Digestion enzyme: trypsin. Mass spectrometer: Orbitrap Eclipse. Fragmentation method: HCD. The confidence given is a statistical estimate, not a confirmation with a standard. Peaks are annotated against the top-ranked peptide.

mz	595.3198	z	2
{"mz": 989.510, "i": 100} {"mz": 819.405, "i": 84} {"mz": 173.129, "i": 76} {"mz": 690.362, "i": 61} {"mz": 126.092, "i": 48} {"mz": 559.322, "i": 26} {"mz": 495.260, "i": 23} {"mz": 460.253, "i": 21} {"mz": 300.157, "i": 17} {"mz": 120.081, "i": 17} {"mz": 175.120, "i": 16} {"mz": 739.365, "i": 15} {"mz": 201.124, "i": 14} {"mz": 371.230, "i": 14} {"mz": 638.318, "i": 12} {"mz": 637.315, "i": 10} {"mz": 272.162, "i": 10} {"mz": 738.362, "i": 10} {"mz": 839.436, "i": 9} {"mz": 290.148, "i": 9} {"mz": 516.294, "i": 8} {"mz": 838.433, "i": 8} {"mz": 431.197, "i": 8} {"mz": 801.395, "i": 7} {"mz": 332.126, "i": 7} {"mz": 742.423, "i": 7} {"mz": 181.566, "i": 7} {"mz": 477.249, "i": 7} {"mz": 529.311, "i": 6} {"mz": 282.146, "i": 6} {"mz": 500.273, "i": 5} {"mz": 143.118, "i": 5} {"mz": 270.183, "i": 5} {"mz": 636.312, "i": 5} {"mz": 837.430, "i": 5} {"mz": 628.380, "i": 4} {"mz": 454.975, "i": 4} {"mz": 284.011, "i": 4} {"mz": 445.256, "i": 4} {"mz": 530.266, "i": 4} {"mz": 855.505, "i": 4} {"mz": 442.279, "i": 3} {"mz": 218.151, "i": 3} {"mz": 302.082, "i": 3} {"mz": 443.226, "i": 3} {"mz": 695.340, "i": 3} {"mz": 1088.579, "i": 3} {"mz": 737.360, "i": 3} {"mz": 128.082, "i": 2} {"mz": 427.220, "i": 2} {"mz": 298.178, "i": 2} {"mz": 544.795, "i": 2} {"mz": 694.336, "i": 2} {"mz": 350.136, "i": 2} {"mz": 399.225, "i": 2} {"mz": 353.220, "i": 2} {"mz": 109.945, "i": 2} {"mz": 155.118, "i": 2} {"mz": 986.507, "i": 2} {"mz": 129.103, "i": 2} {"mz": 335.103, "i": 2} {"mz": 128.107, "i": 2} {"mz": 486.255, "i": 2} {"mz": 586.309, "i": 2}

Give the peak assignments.
  175.12 y1
  290.15 y2
  460.25 y3
  559.32 y4
  690.36 y5
  819.41 y6
  989.51 y7
  495.26 y7^2+
  1088.58 y8
  544.80 y8^2+
  201.12 b2
  371.23 b3
  500.27 b4
  443.23 y3-NH3
  801.40 y6-H2O
  486.26 y7-H2O^2+
  353.22 b3-H2O
  173.13 a2
  586.31 precursor-H2O^2+
  270.18 internal VK[Acetyl]
  272.16 internal K[Acetyl]E-CO
  282.15 internal K[Acetyl]E-H2O
  300.16 internal K[Acetyl]E
  399.23 internal VK[Acetyl]E
  431.20 internal K[Acetyl]EM
  530.27 internal VK[Acetyl]EM
  126.09 imm K(ac)-NH3
  143.12 imm K(ac)

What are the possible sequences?
TVK[Acetyl]EMVK[Acetyl]DR - fairly confident

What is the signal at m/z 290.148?
m/z 290.148 corresponds to y2, i.e. the last 2 residues (DR), charge 1+.

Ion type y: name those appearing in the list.
y1, y2, y3, y4, y5, y6, y7 and y8.